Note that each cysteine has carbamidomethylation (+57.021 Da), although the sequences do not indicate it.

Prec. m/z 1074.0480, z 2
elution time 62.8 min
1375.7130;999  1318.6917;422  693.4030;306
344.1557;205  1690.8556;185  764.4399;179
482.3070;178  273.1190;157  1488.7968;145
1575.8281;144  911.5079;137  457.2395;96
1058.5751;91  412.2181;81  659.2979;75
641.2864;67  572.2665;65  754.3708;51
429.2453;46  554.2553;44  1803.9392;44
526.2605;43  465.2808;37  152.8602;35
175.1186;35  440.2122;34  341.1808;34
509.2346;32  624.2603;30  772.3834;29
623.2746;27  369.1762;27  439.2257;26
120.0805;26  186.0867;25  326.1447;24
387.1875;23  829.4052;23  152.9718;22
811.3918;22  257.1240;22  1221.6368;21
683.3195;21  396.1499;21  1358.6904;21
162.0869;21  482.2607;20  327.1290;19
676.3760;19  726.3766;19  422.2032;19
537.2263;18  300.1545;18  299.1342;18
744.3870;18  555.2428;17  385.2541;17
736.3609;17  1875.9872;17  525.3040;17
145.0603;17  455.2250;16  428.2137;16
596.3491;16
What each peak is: 120.0805 (imm. F); 145.0603 (b2); 175.1186 (y1); 186.0867 (internal-GQ); 257.1240 (internal-GQA); 273.1190 (b3); 300.1545 (internal-ALD); 326.1447 (b4-H2O); 327.1290 (b4-NH3); 344.1557 (b4); 385.2541 (y3); 387.1875 (internal-ALDS); 428.2137 (internal-QALD); 429.2453 (a5); 439.2257 (b5-H2O); 440.2122 (b5-NH3); 457.2395 (b5); 465.2808 (y4-NH3); 482.3070 (y4); 554.2553 (b6-H2O); 555.2428 (b6-NH3); 572.2665 (b6); 596.3491 (y5); 641.2864 (b7-H2O); 659.2979 (b7); 676.3760 (y6-NH3); 693.4030 (y6); 744.3870 (a8); 754.3708 (b8-H2O); 764.4399 (y7); 772.3834 (b8); 811.3918 (b9-H2O); 829.4052 (b9); 911.5079 (y8); 1058.5751 (y9); 1221.6368 (y10); 1318.6917 (y11); 1358.6904 (y12-NH3); 1375.7130 (y12); 1488.7968 (y13); 1575.8281 (y14); 1690.8556 (y15); 1803.9392 (y16)
Candidate peptides:
* SGQALDSIGPYFFAPNPPLR (99%)
Modifications: none
Molecular formula: C100H147N25O28
Calculated mass: 2146.0847 Da
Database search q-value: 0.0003
Order taken from the database: S1-G2, P18-L19

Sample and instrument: The sample: organism: Brassica napus; material: rapeseed protein isolate; extract: alkaline extraction, acid precipitation, soluble at pH 7.2, ultrafiltration 3 kDa. Protease for the digest: trypsin. Instrument = Orbitrap Exploris 480; fragmentation = HCD.